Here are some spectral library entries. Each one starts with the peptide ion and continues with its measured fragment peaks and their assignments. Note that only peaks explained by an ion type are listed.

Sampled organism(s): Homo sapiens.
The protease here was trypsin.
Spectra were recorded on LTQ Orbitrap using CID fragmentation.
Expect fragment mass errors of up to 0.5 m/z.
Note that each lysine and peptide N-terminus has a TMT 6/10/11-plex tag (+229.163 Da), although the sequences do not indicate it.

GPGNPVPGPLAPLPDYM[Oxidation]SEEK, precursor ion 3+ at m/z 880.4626
(376.1 : 4) <y1>
(505.3 : 2) <y2>
(555.2 : 6) <b4>
(558.4 : 11) <b10^2+>
(594.1 : 37) <b11^2+>
(622.4 : 41) <y8^2+>
(642.5 : 10) <b12^2+>
(727.1 : 38) <y10^2+>
(751.3 : 100) <b6>
(763.1 : 22) <y11^2+>
(868.1 : 6) <y13^2+>
(905.3 : 4) <b8>
(945.5 : 88) <y15^2+>
(1031.4 : 2) <y6>
(1043.5 : 3) <y17^2+>
(1115.5 : 9) <b10>
(1116.5 : 3) <b10 isotope>
(1186.6 : 37) <b11>
(1187.7 : 32) <b11 isotope>
(1243.5 : 33) <y8>
(1244.5 : 27) <y8 isotope>
(1396.8 : 13) <b13>
(1397.7 : 9) <b13 isotope>
(1453.6 : 27) <y10>
(1454.7 : 22) <y10 isotope>
(1524.7 : 2) <y11>
(1525.7 : 2) <y11 isotope>
Conf.: firm